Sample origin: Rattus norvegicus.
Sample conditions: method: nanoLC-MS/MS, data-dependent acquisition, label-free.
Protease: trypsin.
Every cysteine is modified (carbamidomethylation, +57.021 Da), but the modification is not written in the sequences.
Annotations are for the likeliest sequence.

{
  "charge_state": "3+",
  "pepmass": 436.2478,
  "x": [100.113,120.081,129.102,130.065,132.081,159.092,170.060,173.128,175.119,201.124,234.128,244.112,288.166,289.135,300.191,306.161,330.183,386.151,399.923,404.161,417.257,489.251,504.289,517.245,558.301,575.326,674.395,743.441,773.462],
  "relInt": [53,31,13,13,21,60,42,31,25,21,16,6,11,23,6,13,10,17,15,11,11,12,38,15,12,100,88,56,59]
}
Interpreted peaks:
120.081 → F immonium
159.092 → W immonium
173.128 → internal-SI-CO
175.119 → y1+
201.124 → internal-SI
288.166 → y5++
300.191 → internal-SIV
306.161 → a2+
417.257 → y3+
504.289 → y4+
558.301 → y5-NH3+
575.326 → y5+
674.395 → y6+
773.462 → y7+
Interpretation: WFSIVVASNKR
Conf.: 0.99
Modifications: none
Formula: C61H95N17O15
Intensity explained: 61%
Bonds covered: 6 of 10
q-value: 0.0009
Measured neutral mass: 1305.722 Da
Peptide ends: one end was not made by the enzyme
Order taken from the database: W1-I4, N9-K10